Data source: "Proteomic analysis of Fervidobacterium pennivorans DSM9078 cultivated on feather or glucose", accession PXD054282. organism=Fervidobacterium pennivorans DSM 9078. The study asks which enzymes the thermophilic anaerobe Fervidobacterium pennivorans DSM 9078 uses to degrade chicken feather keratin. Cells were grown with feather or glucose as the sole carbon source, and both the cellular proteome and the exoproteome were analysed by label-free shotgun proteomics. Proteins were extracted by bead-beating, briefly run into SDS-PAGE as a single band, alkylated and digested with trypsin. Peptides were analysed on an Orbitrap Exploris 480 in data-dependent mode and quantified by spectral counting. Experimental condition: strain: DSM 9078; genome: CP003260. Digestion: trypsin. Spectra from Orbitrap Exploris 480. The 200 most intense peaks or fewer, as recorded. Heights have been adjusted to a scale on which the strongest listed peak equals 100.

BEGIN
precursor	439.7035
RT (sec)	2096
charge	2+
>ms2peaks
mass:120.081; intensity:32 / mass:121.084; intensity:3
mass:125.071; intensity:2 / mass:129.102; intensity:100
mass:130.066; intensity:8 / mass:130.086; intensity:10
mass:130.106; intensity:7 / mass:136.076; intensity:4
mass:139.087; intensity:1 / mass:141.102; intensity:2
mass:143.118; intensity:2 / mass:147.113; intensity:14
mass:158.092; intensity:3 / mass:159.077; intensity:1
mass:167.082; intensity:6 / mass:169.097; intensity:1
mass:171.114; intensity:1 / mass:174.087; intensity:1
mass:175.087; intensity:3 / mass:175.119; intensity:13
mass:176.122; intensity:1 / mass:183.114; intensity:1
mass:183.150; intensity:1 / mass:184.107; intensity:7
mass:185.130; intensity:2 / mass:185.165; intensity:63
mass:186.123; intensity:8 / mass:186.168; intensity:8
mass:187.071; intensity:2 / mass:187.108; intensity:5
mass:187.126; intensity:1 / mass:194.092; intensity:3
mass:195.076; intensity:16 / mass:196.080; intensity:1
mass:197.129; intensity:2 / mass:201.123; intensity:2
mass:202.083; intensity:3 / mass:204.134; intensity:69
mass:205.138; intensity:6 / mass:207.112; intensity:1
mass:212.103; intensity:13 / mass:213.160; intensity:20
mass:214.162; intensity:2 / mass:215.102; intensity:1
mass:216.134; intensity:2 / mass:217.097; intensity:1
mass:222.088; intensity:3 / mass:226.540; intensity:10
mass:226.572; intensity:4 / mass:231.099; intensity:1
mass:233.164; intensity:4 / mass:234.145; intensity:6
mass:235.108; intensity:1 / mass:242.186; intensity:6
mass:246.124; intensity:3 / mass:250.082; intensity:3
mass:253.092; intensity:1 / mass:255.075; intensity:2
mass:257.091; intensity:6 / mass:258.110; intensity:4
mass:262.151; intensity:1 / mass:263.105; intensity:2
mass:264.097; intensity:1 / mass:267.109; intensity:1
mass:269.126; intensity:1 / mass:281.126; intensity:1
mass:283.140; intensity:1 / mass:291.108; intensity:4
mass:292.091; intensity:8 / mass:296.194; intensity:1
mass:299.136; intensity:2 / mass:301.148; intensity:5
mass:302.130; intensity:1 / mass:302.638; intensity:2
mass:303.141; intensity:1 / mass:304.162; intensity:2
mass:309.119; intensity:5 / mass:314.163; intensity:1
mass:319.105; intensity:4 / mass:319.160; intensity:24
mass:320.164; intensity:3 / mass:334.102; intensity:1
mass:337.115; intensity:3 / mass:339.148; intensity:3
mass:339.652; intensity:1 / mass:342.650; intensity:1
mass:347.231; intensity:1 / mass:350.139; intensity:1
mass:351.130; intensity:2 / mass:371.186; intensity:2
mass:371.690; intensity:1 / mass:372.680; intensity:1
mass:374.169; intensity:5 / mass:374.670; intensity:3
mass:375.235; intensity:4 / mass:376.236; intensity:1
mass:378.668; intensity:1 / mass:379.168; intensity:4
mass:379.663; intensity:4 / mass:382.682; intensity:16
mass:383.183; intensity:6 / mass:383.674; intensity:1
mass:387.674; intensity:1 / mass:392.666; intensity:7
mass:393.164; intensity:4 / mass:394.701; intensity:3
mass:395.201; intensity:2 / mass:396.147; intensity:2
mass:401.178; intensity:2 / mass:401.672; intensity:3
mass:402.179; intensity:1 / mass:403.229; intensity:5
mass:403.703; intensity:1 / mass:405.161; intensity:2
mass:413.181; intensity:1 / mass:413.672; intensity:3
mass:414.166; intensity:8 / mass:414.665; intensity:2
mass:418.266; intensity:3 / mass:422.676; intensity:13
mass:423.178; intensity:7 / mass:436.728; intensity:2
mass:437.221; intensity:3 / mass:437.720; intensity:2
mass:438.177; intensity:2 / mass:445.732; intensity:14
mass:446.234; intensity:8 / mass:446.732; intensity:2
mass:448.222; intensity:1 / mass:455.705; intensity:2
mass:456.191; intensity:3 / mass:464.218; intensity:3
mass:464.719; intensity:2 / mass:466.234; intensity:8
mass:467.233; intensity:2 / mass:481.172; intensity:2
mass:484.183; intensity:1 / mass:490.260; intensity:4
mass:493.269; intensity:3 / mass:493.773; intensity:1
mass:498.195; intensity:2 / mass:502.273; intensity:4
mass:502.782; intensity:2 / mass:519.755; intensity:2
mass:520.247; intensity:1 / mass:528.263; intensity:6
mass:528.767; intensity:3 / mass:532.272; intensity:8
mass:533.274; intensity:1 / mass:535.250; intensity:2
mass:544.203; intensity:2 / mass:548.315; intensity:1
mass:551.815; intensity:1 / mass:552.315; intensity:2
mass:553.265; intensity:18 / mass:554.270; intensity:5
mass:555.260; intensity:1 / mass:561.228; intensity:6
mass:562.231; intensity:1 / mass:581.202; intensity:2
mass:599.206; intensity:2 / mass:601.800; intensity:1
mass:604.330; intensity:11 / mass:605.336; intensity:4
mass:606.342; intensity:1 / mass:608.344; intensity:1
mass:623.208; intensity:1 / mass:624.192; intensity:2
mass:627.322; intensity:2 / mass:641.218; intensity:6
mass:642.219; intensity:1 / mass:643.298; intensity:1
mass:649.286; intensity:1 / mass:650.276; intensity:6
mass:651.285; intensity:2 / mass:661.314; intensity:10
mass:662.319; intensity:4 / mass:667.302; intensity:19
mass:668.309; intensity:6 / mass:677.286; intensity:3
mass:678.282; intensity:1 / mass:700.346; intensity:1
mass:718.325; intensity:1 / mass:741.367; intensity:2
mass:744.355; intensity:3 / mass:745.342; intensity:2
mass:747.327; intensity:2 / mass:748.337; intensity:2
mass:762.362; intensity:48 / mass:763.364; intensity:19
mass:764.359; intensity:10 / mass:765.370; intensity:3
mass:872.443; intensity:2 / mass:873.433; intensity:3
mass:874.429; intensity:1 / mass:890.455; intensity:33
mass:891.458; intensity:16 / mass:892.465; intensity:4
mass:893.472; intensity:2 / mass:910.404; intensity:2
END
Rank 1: NPNSFDGK 99%
Elemental formula: C37H55N11O14
Calculated monoisotopic mass: 877.3930 Da
Explained intensity: 40%
Source protein: Large ribosomal subunit protein uL5 (rplE, H9UD85)
Protein's organism: Fervidobacterium pennivorans
Measured neutral mass: 877.392 Da
Residues whose order the peaks leave open: none
Identified fragments: imm(F) (120.08), imm(F) 13C (121.08), y1-H2O (129.10), y1-NH3 (130.09), y1-H2O 13C (130.11), y1 (147.11), a2 (184.11), y2-H2O (186.12), y2-NH3 (187.11), b2-H2O (194.09), b2-NH3 (195.08), b2-NH3 13C (196.08), y2 (204.13), y2 13C (205.14), b2 (212.10), int PNS-H2O (281.13), int PNS (299.14), y3-H2O (301.15), b3-NH3 (309.12), y3 (319.16), y3 13C (320.16), y7-NH3 2+ (374.17), y7-NH3 2+ 13C (374.67), y7 2+ (382.68), y7 2+ 13C (383.18), b4-NH3 (396.15), b4 (413.18), y4-H2O (448.22), y5-H2O (535.25), y5 (553.27), y5 13C (554.27), int PNSFD (561.23), int PNSFD 13C (562.23), y6-NH3 (650.28), y6-NH3 13C (651.29), y6 (667.30), y6 13C (668.31), y7-NH3 (747.33)